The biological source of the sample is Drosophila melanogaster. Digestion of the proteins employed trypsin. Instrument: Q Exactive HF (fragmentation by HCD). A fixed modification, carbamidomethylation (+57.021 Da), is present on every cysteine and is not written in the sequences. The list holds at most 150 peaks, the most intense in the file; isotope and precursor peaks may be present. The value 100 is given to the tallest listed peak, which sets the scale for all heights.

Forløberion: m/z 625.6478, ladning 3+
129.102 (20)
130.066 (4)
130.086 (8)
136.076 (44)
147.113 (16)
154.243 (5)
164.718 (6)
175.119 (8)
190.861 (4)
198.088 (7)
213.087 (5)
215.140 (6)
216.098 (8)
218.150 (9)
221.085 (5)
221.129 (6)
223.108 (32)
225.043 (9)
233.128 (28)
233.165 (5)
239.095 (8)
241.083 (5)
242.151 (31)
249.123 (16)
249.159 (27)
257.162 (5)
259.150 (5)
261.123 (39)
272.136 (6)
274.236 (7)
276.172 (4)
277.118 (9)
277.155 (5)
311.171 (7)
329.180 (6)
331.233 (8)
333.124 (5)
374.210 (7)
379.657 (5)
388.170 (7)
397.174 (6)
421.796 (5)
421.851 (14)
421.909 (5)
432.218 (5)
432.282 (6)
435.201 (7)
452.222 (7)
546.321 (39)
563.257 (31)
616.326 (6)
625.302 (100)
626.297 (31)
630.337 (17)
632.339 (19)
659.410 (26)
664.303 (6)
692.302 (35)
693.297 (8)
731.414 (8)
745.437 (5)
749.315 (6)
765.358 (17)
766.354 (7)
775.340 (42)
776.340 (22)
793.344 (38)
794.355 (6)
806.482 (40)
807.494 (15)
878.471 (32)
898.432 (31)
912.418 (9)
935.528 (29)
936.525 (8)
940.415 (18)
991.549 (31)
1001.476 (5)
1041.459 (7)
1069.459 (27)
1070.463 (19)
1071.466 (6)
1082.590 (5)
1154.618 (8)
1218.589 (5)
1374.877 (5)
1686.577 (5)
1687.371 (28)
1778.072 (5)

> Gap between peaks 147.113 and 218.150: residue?
The separation is 71.037, consistent with alanine (A) at residue mass 71.037.

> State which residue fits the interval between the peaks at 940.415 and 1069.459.
gap=129.044; residue=glutamate (E); residue mass=129.043

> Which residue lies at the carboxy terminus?
That is lysine (K).

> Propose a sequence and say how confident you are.
RDYQETFEFINTLAK
Match probability: 99%
Lower-ranked matches: -

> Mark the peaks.
y1-H2O+	129.102
y1-NH3+	130.086
immonium Y	136.076
y1+	147.113
internal NT-H2O	198.088
internal TL	215.140
internal NT	216.098
y2+	218.150
internal TF-CO	221.129
internal TF	249.123
b2+	272.136
internal FE	277.118
internal INT-H2O	311.171
internal INT	329.180
y3+	331.233
b6-H2O++	388.170
b6++	397.174
y4+	432.282
b3+	435.201
y5+	546.321
b4+	563.257
y6+	659.410
a5+	664.303
b5+	692.302
a6+	765.358
a6+ isotope	766.354
b6-H2O+	775.340
b6-H2O+ isotope	776.340
b6+	793.344
y7+	806.482
a7+	912.418
y8+	935.528
y8+ isotope	936.525
b7+	940.415
a8+	1041.459
b8+	1069.459
b8+ isotope	1070.463
b8+ 2nd isotope	1071.466
y9+	1082.590

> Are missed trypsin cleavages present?
1 missed, following R1.

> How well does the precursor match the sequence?
Computed m/z 625.6476, giving +0.3 ppm error.

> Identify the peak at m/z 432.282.
Peak at m/z 432.282, assigned y4+: the last 4 residues (TLAK), charge 1+.

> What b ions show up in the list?
b2, b3, b4, b5, b6, b7 and b8.